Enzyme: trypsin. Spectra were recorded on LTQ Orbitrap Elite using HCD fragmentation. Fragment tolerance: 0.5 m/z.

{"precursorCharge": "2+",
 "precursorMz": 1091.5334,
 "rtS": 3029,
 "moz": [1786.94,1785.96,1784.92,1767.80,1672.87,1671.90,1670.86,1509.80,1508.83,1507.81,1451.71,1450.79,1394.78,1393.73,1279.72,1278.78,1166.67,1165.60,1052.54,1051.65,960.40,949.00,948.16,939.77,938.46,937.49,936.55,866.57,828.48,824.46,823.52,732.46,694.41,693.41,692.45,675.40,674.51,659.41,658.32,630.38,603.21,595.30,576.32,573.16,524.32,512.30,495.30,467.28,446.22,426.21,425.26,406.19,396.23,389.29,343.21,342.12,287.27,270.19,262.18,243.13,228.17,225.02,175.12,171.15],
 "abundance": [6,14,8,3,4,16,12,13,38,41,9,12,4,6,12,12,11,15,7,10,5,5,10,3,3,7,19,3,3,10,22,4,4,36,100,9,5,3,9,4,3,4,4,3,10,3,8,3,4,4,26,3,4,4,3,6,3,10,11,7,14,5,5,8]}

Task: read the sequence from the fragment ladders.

Charge 2+ and m/z 1091.5334 put the neutral mass of the precursor at 2181.052 Da.

Beginning at water plus a proton (19.018), read the y ions from the C-terminus:
y1 175.12: +156.10 = R
y2 262.18: +87.06 = S
y3 425.26: +163.08 = Y
y4 524.32: +99.06 = V
y5 595.30: +70.98 = A
y6 692.45: +97.15 = P
y7 823.52: +131.07 = M
y8 936.55: +113.03 = L/I
y9 1051.65: +115.10 = D
y10 1165.60: +113.95 = N
y11 1278.78: +113.18 = L/I
y12 1393.73: +114.95 = D
y13 1450.79: +57.06 = G
y14 1507.81: +57.02 = G
y15 1670.86: +163.05 = Y
y16 1784.92: +114.06 = N
Going from the last y ion to the whole peptide (MH+): 397.14 = residues not identified by this step

b series (read from the N-terminus; start 1.007, a proton):
b2 171.15: +170.14 = maybe A + V, or G + L/I; order not shown
b3 270.19: +99.04 = V
b5 512.30: +242.11 = maybe E + L/I, or K/Q + N; order not shown
b6 675.40: +163.10 = Y
b7 732.46: +57.06 = G

b 270.19 plus y 1784.92 differs from the neutral mass plus two protons by 127.96 = K/Q

Reading, N- to C-terminus: <170.14>V(K/Q)NYGGDLNDLMPAVYSR (unresolved stretches are given as masses). Any L could be I.

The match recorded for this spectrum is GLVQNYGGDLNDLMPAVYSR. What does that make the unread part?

GL weighs 170.106, for the gap of 170.14.
Peptide mass: 2181.052 Da (calculated).

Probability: 0.99
Peak annotations:
| m/z | ion |
|---|---|
| 175.12 | y1 |
| 262.18 | y2 |
| 425.26 | y3 |
| 524.32 | y4 |
| 595.30 | y5 |
| 692.45 | y6 |
| 823.52 | y7 |
| 936.55 | y8 |
| 1051.65 | y9 |
| 1165.60 | y10 |
| 1278.78 | y11 |
| 1393.73 | y12 |
| 1450.79 | y13 |
| 1507.81 | y14 |
| 1670.86 | y15 |
| 1784.92 | y16 |
| 171.15 | b2 |
| 270.19 | b3 |
| 512.30 | b5 |
| 675.40 | b6 |
| 732.46 | b7 |
| 674.51 | y6-H2O |
| 1767.80 | y16-NH3 |
| 948.16 | y17-H2O²⁺ |
| 495.30 | b5-NH3 |
| 658.32 | b6-NH3 |
| 426.21 | y3 isotope |
| 659.41 | b6-NH3 isotope |
| 693.41 | y6 isotope |
| 824.46 | y7 isotope |
| 937.49 | y8 isotope |
| 1052.54 | y9 isotope |
| 1166.67 | y10 isotope |
| 1279.72 | y11 isotope |
| 1394.78 | y12 isotope |
| 1451.71 | y13 isotope |
| 1508.83 | y14 isotope |